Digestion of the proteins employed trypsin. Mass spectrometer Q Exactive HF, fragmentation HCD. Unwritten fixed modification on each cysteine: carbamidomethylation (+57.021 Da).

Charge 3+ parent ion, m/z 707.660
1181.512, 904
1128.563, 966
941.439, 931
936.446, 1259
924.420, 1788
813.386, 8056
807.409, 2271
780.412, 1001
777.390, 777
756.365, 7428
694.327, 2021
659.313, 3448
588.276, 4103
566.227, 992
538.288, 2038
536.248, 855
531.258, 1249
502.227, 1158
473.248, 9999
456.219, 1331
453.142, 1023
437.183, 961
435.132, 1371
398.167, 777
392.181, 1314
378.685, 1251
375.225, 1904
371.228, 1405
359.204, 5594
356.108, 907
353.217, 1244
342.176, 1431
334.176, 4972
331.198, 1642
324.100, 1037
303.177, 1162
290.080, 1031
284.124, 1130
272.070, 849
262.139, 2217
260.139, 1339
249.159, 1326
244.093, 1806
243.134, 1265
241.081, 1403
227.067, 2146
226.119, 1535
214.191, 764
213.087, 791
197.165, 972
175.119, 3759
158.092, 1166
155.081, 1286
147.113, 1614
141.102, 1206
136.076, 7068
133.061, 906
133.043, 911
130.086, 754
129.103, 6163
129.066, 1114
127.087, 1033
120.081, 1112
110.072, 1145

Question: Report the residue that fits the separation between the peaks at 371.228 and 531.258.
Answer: The step is 160.030; cysteine (C) with carbamidomethylation has residue mass 160.031 and matches it.

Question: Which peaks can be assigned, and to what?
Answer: 175.119 = y1 +R, 359.204 = y3 +PS, 473.248 = y4 +N, 588.276 = y5 +D, 659.313 = y6 +A, 756.365 = y7 +P, 378.685 = y7^2, 813.386 = y8 +G, 941.439 = y9 +Q, 371.228 = b3 +KIE, 531.258 = b4 +C, 694.327 = b5 +Y, 807.409 = b6 +L, 936.446 = b7 +E, 158.092 = y1-17, 342.176 = y3-17, 456.219 = y4-17, 924.420 = y9-17, 353.217 = b3-18, 214.191 = a2, 127.087 = int(GP-28), 155.081 = int(GP), 226.119 = int(GPA), 243.134 = int(IE), 244.093 = int(DQ), 272.070 = int(EC-18), 284.124 = int(PAD), 290.080 = int(EC), 324.100 = int(CY), 398.167 = int(DQGP), 435.132 = int(ECY-18), 437.183 = int(CYL), 453.142 = int(ECY), 566.227 = int(IECY), 133.043 = imm(C(cam)), 136.076 = imm(Y)

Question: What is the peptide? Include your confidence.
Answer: KIECYLEEDQGPADNPSR
Estimated probability: 99%

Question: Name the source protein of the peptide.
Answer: Centrosomal protein of 41 kDa (Cep41, Q99NF3), residues 309 to 326.

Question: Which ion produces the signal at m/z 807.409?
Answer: For m/z 807.409, the assignment is b6: the first 6 residues (KIECYL), charge 1+.

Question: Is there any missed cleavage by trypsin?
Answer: 1; cleavage was missed after K1.